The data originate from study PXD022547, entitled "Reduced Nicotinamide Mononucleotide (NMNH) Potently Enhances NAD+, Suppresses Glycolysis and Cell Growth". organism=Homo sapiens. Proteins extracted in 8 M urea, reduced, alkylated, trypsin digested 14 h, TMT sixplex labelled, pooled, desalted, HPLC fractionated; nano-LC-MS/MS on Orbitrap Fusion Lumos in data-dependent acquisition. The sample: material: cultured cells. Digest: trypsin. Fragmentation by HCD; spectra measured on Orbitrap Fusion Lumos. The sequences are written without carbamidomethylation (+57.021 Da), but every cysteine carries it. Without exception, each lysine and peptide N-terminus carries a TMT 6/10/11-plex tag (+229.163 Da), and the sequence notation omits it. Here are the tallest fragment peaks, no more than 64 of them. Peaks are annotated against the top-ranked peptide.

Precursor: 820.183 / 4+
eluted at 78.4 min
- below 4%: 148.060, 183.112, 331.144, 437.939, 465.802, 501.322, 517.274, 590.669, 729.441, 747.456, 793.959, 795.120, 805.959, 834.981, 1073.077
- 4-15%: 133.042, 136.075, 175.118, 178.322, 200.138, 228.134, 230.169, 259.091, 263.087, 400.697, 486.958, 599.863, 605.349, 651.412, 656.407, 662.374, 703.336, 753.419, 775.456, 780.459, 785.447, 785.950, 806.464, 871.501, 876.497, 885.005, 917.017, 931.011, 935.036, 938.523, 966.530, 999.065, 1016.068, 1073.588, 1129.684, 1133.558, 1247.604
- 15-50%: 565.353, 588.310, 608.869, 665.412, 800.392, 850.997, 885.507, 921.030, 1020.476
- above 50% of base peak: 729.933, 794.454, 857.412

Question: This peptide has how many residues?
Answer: The peptide is 25 residues long.

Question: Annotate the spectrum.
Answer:
175.118 → y1 +R
517.274 → y4 +QVD
588.310 → y5 +A
703.336 → y6 +D
800.392 → y7 +P
400.697 → y7 2+
857.412 → y8 +G
1020.476 → y9 +Y
1133.558 → y10 +L
1247.604 → y11 +N
465.802 → b4 2+
501.322 → b5 2+ +A
565.353 → b6 2+ +Q
608.869 → b7 2+ +S
665.412 → b8 2+ +I
729.933 → b9 2+ +E
794.454 → b10 2+ +E
850.997 → b11 2+ +L
931.011 → b12 2+ +C
966.530 → b13 2+ +A
1016.068 → b14 2+ +V
1073.077 → b15 2+ +N
599.863 → b7-H2O 2+
656.407 → b8-H2O 2+
785.447 → b10-H2O 2+
200.138 → NL-CO internal
228.134 → NL internal
259.091 → EE internal
331.144 → CAV internal
133.042 → immonium C(cam)
136.075 → immonium Y
230.169 → whole tag
785.950 → b10-H2O 2+ isotope
1073.588 → b15 2+ isotope

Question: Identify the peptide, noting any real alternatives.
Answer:
1. EKITAQSIEELCAVNLYGPDAQVDR, probability 0.99
Likely also present: FLDGIYVSEKGTVQQADE [z=3] - y1 148.060, y2 263.087, b3 605.349, b4 662.374, b5 775.456, b6 938.523